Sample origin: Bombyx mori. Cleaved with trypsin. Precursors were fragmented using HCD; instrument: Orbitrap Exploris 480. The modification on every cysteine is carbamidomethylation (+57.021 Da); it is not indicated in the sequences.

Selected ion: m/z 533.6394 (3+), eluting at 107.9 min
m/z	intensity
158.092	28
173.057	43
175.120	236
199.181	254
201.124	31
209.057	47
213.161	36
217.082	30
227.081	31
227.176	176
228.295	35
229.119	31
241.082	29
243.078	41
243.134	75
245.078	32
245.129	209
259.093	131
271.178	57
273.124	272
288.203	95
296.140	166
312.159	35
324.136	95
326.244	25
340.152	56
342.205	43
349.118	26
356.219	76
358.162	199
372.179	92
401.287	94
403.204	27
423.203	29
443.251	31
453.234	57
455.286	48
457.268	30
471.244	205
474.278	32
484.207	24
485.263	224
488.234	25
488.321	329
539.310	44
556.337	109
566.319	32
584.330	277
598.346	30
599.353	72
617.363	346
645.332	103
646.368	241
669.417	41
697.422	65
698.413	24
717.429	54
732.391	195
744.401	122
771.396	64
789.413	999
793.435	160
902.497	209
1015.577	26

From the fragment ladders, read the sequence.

With a charge of 3+, the precursor at m/z 533.6394 amounts to 1597.896 Da as a neutral molecule.

The y ions, taken from the C-terminus, build up from water plus a proton (19.018):
y1 175.120: +156.102 = R
y2 288.203: +113.083 = L/I
y3 401.287: +113.084 = L/I
y4 488.321: +87.034 = S
y5 617.363: +129.042 = E
y6 732.391: +115.028 = D
y7 789.413: +57.022 = G
y8 902.497: +113.084 = L/I
y9 1015.577: +113.080 = L/I
From: last y ion; to: whole peptide (MH+); difference: 583.33 = a gap, not read here

Here is the b series, read from the N-terminus and starting from a proton (1.007):
b2 227.176: +226.169 = maybe L/I + L/I
b3 356.219: +129.043 = E
b4 485.263: +129.044 = E
b5 584.330: +99.067 = V
b6 697.422: +113.092 = L/I

Putting the steps together: [226.169]EEVLLGDESLLR. This is not a full sequence. Each L may be isoleucine.

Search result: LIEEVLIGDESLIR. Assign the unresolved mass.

226.169 Da is LI, whose residues add up to 226.168.
The peptide's calculated mass is 1597.893 Da.

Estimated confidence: 99%
Peak annotations: 175.120 [y1] | 288.203 [y2] | 401.287 [y3] | 488.321 [y4] | 617.363 [y5] | 732.391 [y6] | 789.413 [y7] | 902.497 [y8] | 1015.577 [y9] | 227.176 [b2] | 356.219 [b3] | 485.263 [b4] | 584.330 [b5] | 697.422 [b6] | 158.092 [y1-NH3] | 271.178 [y2-NH3] | 599.353 [y5-H2O] | 771.396 [y7-H2O] | 566.319 [b5-H2O] | 199.181 [a2] | 457.268 [a4] | 556.337 [a5] | 669.417 [a6] | 173.057 [GD internal] | 201.124 [SL internal] | 213.161 [VL internal] | 217.082 [ES internal] | 229.119 [EV internal] | 241.082 [EE-H2O internal] | 243.134 [IE internal] | 245.078 [DE internal] | 259.093 [EE internal] | 326.244 [VLI internal] | 340.152 [EEV-H2O internal] | 342.205 [EVL internal] | 358.162 [EEV internal] | 372.179 [IEE internal] | 443.251 [ESLI internal] | 455.286 [EVLI internal] | 471.244 [IEEV internal]